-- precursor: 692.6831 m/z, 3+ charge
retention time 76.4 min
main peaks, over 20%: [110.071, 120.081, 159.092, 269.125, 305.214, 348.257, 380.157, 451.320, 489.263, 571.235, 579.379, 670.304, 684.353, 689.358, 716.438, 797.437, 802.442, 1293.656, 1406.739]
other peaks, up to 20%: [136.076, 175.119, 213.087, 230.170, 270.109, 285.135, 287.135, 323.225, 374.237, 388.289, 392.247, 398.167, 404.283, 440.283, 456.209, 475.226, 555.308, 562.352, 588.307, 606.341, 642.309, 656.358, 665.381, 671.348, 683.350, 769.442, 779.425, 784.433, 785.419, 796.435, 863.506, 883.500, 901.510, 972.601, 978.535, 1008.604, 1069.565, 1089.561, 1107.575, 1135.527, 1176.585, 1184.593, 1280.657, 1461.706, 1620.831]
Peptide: [+304.2071]-C[+47.9847]DVLWEDFHQK[+304.2071]
Estimated probability: 0.90
Modified residues: a TMTpro tag on the N-terminus, trioxidation on C1 and a TMTpro tag on K11 | Mass error: -0.2 ppm | Intensity explained: 39% | Bond coverage: 10 of 10 | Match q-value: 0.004 | Measured neutral mass: 2075.027 Da | Order taken from the database: none
Fragment matches: 451.320 is y1 +K[+304.2071], 579.379 is y2 +Q, 716.438 is y3 +H, 863.506 is y4 +F, 978.535 is y5 +D, 1107.575 is y6 +E, 1293.656 is y7 +W, 1406.739 is y8 +L, 1620.831 is y10 +DV, 456.209 is b1 +[+304.2071]-C[+47.9847], 571.235 is b2 +D, 670.304 is b3 +V, 562.352 is y2-NH3, 1089.561 is y6-H2O, 642.309 is a3, 110.071 is imm. H, 120.081 is imm. F, 159.092 is imm. W, 305.214 is tag ion

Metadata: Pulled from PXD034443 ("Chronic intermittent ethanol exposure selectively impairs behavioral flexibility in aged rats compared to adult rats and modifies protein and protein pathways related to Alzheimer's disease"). The biological source of the sample is Rattus norvegicus. Sample conditions: material: hippocampus; time: aged (70 weeks old at start); tmt mix: ethanol gavage and water gavage rats; fraction: 18. Enzymatic digestion was performed using trypsin. What were the spectra measured on? Q Exactive HF.